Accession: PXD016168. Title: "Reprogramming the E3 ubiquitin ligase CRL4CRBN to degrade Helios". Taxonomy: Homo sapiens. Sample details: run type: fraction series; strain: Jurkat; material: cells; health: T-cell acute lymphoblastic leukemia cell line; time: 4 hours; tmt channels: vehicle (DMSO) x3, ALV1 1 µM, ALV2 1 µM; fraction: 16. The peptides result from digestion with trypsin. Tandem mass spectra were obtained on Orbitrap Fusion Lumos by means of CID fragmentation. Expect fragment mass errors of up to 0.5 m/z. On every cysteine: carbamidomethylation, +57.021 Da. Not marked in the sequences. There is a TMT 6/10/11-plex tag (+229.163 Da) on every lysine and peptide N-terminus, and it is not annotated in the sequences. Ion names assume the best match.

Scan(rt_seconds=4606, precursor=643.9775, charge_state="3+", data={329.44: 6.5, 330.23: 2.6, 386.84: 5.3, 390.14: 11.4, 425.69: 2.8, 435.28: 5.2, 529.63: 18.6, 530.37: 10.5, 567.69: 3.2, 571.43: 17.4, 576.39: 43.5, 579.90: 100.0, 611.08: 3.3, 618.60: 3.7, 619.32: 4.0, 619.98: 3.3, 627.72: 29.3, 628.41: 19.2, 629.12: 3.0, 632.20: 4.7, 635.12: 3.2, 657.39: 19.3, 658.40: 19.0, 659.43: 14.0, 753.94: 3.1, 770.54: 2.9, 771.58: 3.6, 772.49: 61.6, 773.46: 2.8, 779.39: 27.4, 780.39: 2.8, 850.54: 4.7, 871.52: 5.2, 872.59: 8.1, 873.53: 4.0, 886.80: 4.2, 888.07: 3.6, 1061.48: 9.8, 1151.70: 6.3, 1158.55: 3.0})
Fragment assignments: y6 779.39 | y6²⁺ 390.14 | y7 850.54 | y7²⁺ 425.69 | y9 1061.48 | y10 1158.55 | y10²⁺ 579.90 | b4 772.49 | b8 1151.70 | b8²⁺ 576.39 | b4 13C 773.46 | y6 13C 780.39
Rank 1: EWNLPPNAPACM(ox)ER
Reliability: 90%
Molecular formula: C80[13C]4H129N22[15N]O25S2; Calculated monoisotopic mass: 1928.9076 Da; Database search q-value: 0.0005; From protein: Methylosome protein WDR77 (WDR77, Q9BQA1); Location: 16-29; Order not fixed by the main ion series: E1-L4, P6-N7, P9-R14